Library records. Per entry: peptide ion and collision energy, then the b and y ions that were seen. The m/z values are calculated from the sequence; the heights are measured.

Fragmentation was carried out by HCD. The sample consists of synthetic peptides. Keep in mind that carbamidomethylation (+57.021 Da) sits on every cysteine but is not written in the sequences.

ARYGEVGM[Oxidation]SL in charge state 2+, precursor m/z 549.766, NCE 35
132.102	24	y1
219.134	47	y2
228.146	9	b2
289.140	1	b5²⁺
338.674	2	b6²⁺
366.169	4	y3
367.185	8	b7²⁺
391.209	2	b3
423.191	2	y4
440.703	3	b8²⁺
448.230	4	b4
484.219	1	b9²⁺
522.259	1	y5
577.273	74	b5
676.341	36	b6
733.363	100	b7
880.398	30	b8
967.430	9	b9

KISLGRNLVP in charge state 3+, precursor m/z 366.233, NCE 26
116.071	100	y1
242.186	7	b2
328.216	1	b6²⁺
328.223	1	y3
329.218	2	b3
385.238	26	b7²⁺
441.780	48	b8²⁺
491.314	14	b9²⁺
769.468	3	b7
882.552	8	b8

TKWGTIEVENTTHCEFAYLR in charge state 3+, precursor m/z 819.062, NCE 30
175.119	32	y1
230.150	100	b2
288.203	8	y2
416.229	48	b3
522.303	11	y4
548.256	24	y8²⁺
669.372	27	y5
706.325	9	y11²⁺
770.846	10	y12²⁺
798.414	18	y6
884.902	12	y14²⁺
941.444	18	y15²⁺
958.445	43	y7
991.967	10	y16²⁺
1020.478	49	y17²⁺
1095.504	28	y8
1113.518	32	y18²⁺
1196.552	13	y9
1411.642	16	y11
1540.685	14	y12

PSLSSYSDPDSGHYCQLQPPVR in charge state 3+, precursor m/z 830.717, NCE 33
175.119	19	y1
185.092	55	b2
298.176	14	b3
371.240	13	y3
385.208	10	b4
468.293	100	y4
472.240	2	b5
596.352	18	y5
649.327	12	y10²⁺
665.781	3	b13²⁺
677.838	4	y11²⁺
709.436	12	y6
721.354	17	y12²⁺
778.867	4	y13²⁺
827.394	79	y14²⁺
837.362	6	b8
884.907	8	y15²⁺
928.423	16	y16²⁺
997.525	27	y8
1009.955	9	y17²⁺
1053.471	14	y18²⁺
1096.987	14	y19²⁺
1160.588	24	y9
1197.045	6	y21²⁺
1297.647	7	y10
1354.668	6	y11
1441.700	6	y12
1653.780	9	y14

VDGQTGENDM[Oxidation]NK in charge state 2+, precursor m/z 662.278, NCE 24
147.113	8	y1
215.103	25	b2
261.156	5	y2
272.124	8	b3
400.183	29	b4
408.191	5	y3
501.230	9	b5
555.230	48	y10²⁺
612.743	20	y11²⁺
637.261	17	y5
687.294	8	b7
823.325	72	y7
924.373	100	y8
1109.453	26	y10
1224.480	9	y11

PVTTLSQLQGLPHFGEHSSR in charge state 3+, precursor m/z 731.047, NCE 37
175.119	41	y1
197.128	72	b2
262.151	6	y2
298.176	29	b3
349.183	7	y3
399.224	12	b4
478.720	16	y8²⁺
486.242	25	y4
512.308	6	b5
527.247	25	y9²⁺
615.284	5	y5
672.306	28	y6
819.374	33	y7
840.416	10	y15²⁺
853.449	8	b16²⁺
956.433	14	y8
968.541	29	b9
1053.486	100	y9
1166.570	8	y10
1223.592	27	y11
1351.650	13	y12
1464.734	9	y13

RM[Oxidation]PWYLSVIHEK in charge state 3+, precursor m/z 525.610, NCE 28
147.113	3	y1
207.111	1	y3²⁺
263.653	1	y4²⁺
276.155	4	y2
294.142	23	b4²⁺
304.144	5	b2
313.187	5	y5²⁺
356.703	15	y6²⁺
375.673	10	b5²⁺
413.214	11	y3
413.245	10	y7²⁺
432.215	8	b6²⁺
475.731	6	b7²⁺
494.777	3	y8²⁺
526.298	42	y4
581.807	1	b9²⁺
587.276	37	b4
625.367	22	y5
636.343	1	y10²⁺
650.337	4	b10²⁺
712.399	100	y6
714.858	2	b11²⁺
750.339	76	b5
825.483	36	y7
863.423	10	b6
950.455	4	b7
988.546	8	y8
1049.524	2	b8
1162.608	1	b9

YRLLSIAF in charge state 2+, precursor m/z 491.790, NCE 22
166.086	80	y1
237.123	39	y2
317.190	1	b5²⁺
320.172	1	b2
350.207	1	y3
373.732	4	b6²⁺
409.250	8	b7²⁺
433.256	1	b3
437.239	2	y4
546.340	7	b4
633.372	11	b5
663.408	1	y6
746.456	64	b6
817.493	100	b7

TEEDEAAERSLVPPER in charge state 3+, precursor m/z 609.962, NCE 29
175.119	13	y1
231.098	36	b2
249.637	8	y4²⁺
299.171	3	y5²⁺
360.140	4	b3
401.214	3	y3
477.280	2	y8²⁺
498.267	29	y4
541.801	4	y9²⁺
559.733	3	b10²⁺
577.320	16	y10²⁺
597.336	6	y5
612.838	19	y11²⁺
677.360	18	y12²⁺
734.873	32	y13²⁺
799.394	100	y14²⁺
863.916	10	y15²⁺

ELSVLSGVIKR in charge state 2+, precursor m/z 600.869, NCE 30
175.119	20	y1
243.134	27	b2
330.166	18	b3
386.756	13	y7²⁺
416.298	8	y3
429.234	10	b4
436.290	7	y8²⁺
479.806	36	y9²⁺
515.366	6	y4
536.348	10	y10²⁺
572.388	34	y5
659.420	100	y6
772.504	96	y7
871.572	21	y8
958.604	61	y9

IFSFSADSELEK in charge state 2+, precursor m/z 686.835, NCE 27
147.113	3	y1
261.160	46	b2
276.155	3	y2
348.192	16	b3
389.239	4	y3
439.709	1	y8²⁺
495.260	1	b4
513.243	3	y9²⁺
518.282	2	y4
556.759	2	y10²⁺
582.292	1	b5
605.314	8	y5
630.293	5	y11²⁺
653.329	1	b6
720.341	10	y6
768.356	1	b7
791.378	16	y7
878.410	41	y8
984.431	1	b9
1025.479	23	y9
1097.515	1	b10
1112.511	100	y10
1226.558	1	b11
1259.579	13	y11